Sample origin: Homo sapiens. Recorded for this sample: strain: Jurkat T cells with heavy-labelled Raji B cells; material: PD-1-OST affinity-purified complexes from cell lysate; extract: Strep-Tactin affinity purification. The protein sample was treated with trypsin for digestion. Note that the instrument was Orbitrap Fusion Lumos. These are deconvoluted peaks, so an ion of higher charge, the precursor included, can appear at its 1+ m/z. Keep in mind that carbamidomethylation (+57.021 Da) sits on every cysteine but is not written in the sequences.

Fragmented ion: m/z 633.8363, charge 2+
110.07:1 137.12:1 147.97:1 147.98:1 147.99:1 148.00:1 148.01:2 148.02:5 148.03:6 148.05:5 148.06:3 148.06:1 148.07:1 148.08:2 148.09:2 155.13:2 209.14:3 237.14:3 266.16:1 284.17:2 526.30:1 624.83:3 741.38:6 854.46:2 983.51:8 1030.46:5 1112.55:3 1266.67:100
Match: R[+10.0083]LASTSDIEEK[+8.0142] [high, 85%]
Modifications: a heavy SILAC label on R1 and a heavy SILAC label on K11
Theoretical neutral mass: 1265.6582 Da
From protein: Protein phosphatase 1 regulatory subunit 12A (PPP1R12A, O14974)
Position in protein: 504-514
Precursor neutral mass: 1265.658 Da
Peak annotations:
y1-H2O: 137.12
y1: 155.13
y2-H2O: 266.16
y2: 284.17
y4: 526.30
precursor-H2O 2+: 624.83
b7: 741.38
b8: 854.46
b9: 983.51
b10: 1112.55
precursor: 1266.67